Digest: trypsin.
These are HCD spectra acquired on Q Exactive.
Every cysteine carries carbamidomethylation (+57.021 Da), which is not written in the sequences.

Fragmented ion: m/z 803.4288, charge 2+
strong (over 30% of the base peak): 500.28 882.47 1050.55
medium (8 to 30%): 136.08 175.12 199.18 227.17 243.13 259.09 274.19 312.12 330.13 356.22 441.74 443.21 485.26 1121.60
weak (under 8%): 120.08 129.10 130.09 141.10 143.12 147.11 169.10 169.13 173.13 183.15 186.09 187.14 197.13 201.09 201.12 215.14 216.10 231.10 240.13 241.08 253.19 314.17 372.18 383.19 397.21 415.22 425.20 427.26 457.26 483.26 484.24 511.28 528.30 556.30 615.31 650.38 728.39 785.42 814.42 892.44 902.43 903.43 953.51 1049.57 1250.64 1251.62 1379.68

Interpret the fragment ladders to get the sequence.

Precursor: m/z 803.4288; charge: 2+; neutral mass: 1604.843 Da.

y ladder, starting at 19.018 for water plus a proton, read from the C-terminus:
y1 175.12: +156.10 = R
y2 274.19: +99.07 = V
y4 500.28: +226.09 = a mass that would fit E + P
y5 615.31: +115.03 = tentatively D
y6 728.39: +113.08 = L/I
y7 785.42: +57.03 = G
y8 882.47: +97.05 = P
y9 953.51: +71.04 = A
y10 1050.55: +97.04 = P
y11 1121.60: +71.05 = A
y12 1250.64: +129.04 = E
y13 1379.68: +129.04 = E
Last y ion to whole peptide (MH+): 226.17 = tentatively L/I + L/I

b series read N-terminus first; origin at a proton (1.007):
b2 227.17: +226.16 = tentatively L/I + L/I
b3 356.22: +129.05 = E
b4 485.26: +129.04 = E
b5 556.30: +71.04 = A

These steps get as far as {226.16}EEAPAPGL{115.03}{226.09}VR, leaving the gaps open. Leu and Ile weigh the same, so both are written L.

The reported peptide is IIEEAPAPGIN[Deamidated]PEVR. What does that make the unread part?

The gap of 226.16 is II, calculated 226.168.
The gap of 115.03 is N[Deamidated], calculated 115.027.
The gap of 226.09 is PE, calculated 226.095.
The peptide's calculated mass is 1604.841 Da.

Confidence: very high, 99%
Fragment assignments: 175.12 = y1, 274.19 = y2, 500.28 = y4, 615.31 = y5, 728.39 = y6, 785.42 = y7, 882.47 = y8, 441.74 = y8^2, 953.51 = y9, 1050.55 = y10, 1121.60 = y11, 1250.64 = y12, 1379.68 = y13, 227.17 = b2, 356.22 = b3, 485.26 = b4, 556.30 = b5, 483.26 = y4-17, 199.18 = a2, 457.26 = a4, 528.30 = a5, 141.10 = internal AP-28, 169.10 = internal AP, 201.09 = internal EA, 215.14 = internal IE-28, 231.10 = internal EE-28, 240.13 = internal APA, 241.08 = internal EE-18, 243.13 = internal IE, 259.09 = internal EE, 312.12 = internal EEA-18, 330.13 = internal EEA, 372.18 = internal IEE, 383.19 = internal PGIN[Deamidated], 443.21 = internal IEEA